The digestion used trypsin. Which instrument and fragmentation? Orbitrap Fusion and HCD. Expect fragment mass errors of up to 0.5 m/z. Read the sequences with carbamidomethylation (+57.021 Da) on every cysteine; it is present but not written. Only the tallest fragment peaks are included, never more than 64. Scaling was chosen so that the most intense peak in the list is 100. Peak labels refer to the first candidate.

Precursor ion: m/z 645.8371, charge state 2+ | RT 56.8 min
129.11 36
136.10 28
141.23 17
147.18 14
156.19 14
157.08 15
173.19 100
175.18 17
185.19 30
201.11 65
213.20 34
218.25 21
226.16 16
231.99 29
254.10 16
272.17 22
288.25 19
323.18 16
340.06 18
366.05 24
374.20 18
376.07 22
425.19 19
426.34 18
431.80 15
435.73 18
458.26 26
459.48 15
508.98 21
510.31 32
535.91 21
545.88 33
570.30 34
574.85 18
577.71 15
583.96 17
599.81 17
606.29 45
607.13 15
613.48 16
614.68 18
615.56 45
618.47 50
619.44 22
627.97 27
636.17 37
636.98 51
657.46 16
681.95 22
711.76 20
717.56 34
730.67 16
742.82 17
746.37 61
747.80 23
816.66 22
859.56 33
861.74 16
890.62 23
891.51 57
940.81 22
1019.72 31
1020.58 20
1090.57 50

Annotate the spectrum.
157.08 y1-18
173.19 a2
175.18 y1
201.11 b2
254.10 b3-18
272.17 b3
288.25 y2
458.26 y4
510.31 y8(2+)
545.88 y9(2+)
618.47 y5
619.44 y5 M+1
636.98 prec-18(2+)
746.37 y6
859.56 y7
890.62 b8
1019.72 y8
1020.58 y8 M+1
1090.57 y9

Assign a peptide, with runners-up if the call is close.
SIACLQCGLIR (confidence 99%)

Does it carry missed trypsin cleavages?
No, none.

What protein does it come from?
Class I SAM-dependent methyltransferase (KEC54_08535, A0AAX3WLL0), residues 49 to 59 (other genes whose proteins hold it: 1).

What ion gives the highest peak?
At m/z 173.19 the ion is a2, which denotes the first 2 residues (SI), charge 1+, minus CO.